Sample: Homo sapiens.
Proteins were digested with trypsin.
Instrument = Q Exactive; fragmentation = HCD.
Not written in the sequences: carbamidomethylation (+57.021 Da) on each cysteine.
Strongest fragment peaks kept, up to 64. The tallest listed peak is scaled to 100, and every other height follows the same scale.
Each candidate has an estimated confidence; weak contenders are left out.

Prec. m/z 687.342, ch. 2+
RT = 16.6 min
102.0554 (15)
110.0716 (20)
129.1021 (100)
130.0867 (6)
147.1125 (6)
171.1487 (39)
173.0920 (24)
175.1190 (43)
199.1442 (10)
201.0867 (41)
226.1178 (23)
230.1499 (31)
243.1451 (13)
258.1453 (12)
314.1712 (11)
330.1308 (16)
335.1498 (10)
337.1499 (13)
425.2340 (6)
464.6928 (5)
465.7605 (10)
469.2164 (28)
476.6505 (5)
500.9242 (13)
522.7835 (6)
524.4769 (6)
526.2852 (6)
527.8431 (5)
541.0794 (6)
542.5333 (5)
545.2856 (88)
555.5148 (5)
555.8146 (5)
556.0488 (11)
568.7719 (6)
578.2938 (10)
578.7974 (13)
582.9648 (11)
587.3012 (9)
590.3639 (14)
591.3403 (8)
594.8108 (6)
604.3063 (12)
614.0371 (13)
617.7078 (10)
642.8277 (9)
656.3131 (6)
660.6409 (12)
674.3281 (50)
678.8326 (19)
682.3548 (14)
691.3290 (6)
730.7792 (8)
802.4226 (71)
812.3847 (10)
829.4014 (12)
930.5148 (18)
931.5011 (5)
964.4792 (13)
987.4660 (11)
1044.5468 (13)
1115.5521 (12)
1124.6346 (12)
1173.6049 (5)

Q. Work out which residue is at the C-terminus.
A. R = arginine.

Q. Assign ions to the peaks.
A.
y1	175.1190
y2	335.1498
y4	545.2856
y5	674.3281
y6	802.4226
y7	930.5148
y7²⁺	465.7605
y8	1044.5468
y8²⁺	522.7835
y9	1173.6049
y9²⁺	587.3012
b2	201.0867
b3	330.1308
b7	829.4014
y5-H2O	656.3131
y9-H2O²⁺	578.2938
y9-NH3²⁺	578.7974
y10-H2O²⁺	642.8277
b6-H2O	682.3548
b7-NH3	812.3847
a2	173.0920
parent-NH3²⁺	678.8326
int(KE-CO)	230.1499
int(NK)	243.1451
int(KE)	258.1453
E immonium	102.0554

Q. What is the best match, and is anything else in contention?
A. AEENKKEPLCR
Confidence in the match: good, 90%
Could also be: none

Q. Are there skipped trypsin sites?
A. missed=2; after K5 and K6.

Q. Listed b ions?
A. b2, b3 and b7.

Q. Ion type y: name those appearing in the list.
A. y1, y2, y4, y5, y6, y7, y8 and y9.

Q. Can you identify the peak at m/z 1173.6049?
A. Identity of m/z 1173.6049: y9 - the last 9 residues (ENKKEPLCR), charge 1+.